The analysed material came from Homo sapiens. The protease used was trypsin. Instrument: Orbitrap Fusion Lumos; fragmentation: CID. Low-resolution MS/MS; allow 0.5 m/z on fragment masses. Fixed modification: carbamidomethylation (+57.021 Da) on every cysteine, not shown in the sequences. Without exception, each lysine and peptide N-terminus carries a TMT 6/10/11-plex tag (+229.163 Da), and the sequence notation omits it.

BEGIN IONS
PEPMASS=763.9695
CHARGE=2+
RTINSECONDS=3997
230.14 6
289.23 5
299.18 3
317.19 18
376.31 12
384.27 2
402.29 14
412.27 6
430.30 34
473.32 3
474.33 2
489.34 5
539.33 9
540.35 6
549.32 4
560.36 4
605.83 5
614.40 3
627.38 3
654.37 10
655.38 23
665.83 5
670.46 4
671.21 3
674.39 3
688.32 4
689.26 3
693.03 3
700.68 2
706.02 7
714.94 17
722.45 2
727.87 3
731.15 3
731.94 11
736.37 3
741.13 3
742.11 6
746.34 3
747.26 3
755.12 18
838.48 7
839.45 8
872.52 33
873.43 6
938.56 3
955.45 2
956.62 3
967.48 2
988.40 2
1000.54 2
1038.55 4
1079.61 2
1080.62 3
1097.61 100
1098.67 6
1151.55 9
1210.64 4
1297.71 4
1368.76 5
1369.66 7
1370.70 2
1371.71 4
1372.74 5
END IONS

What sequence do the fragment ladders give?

The neutral mass calculated from the precursor m/z 763.9695 and charge 2+ is 1525.924 Da.

Start at 19.018 (water plus a proton) and follow the y series from the C-terminus:
y1 376.31: +357.29 = K(+229.16)
y2 489.34: +113.03 = L/I
y3 560.36: +71.02 = A
y4 674.39: +114.03 = N
y6 872.52: +198.13 = a gap that could be P + T, or V + V
y7 1000.54: +128.02 = Q
y8 1097.61: +97.07 = P
y9 1210.64: +113.03 = L/I
Step from the final y ion to the whole peptide (MH+): 316.29 = S with the terminal +229.16

We read the b series from the N-terminus, starting from a proton (1.007):
b1 317.19: +316.18 = S with the terminal +229.16
b2 430.30: +113.11 = L/I
b4 655.38: +225.08 = a gap that could be P + Q
b ion 967.48: +312.10 = a mass that would fit R + R
b ion 1038.55: +71.07 = A
b ion 1151.55: +113.00 = L/I
From the final b ion to the full peptide (MH+, water subtracted): 357.37 = K(+229.16)

So far the sequence reads SLPQ<198.13>NALK, with masses in place of the unread parts. Any L could be I.

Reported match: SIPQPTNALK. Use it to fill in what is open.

198.13: PT, 198.100 by calculation
Its calculated mass is 1525.923 Da, and the precursor gives 1525.924.

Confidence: 99%
Assigned peaks: {"289.23": "a1", "317.19": "b1", "376.31": "y1", "402.29": "a2", "412.27": "b2-H2O", "430.30": "b2", "489.34": "y2", "549.32": "y8^2", "560.36": "y3", "605.83": "y9^2", "627.38": "a4", "655.38": "b4", "674.39": "y4", "755.12": "precursor-H2O^2", "872.52": "y6", "873.43": "y6 isotope", "967.48": "b7", "1000.54": "y7", "1038.55": "b8", "1079.61": "y8-H2O", "1080.62": "y8-NH3", "1097.61": "y8", "1098.67": "y8 isotope", "1151.55": "b9", "1210.64": "y9"}